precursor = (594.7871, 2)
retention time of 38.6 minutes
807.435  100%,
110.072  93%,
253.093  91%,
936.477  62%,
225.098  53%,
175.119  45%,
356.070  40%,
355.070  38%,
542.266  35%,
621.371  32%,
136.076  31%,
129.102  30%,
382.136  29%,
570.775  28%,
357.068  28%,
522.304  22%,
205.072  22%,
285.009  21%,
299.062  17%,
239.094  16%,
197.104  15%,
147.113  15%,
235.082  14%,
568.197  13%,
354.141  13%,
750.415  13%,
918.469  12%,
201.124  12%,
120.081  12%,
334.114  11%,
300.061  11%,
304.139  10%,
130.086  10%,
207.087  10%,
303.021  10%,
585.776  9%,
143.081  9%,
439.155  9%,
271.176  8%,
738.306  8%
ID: [+27.9949]-SHEGEVAYIR [0.80]; S[+27.9949]HEGEVAYIR [0.05]
Localization is not certain.
Species: Drosophila melanogaster; Neutral mass: 1187.560 Da
Peaks accounted for under the best match:
- 175.12: y1
- 522.30: y4
- 621.37: y5
- 750.42: y6
- 807.44: y7
- 936.48: y8
- 253.09: b2
- 382.14: b3
- 439.16: b4
- 568.20: b5
- 738.31: b7
- 271.18: y2-17
- 918.47: y8-18
- 235.08: b2-18
- 225.10: a2
- 354.14: a3
- 585.78: p-18^2+
- 110.07: imm(H)
- 136.08: imm(Y)

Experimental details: organism=Drosophila melanogaster. Peptides were generated by digestion with trypsin. Tandem mass spectra were obtained on Q Exactive by means of HCD fragmentation.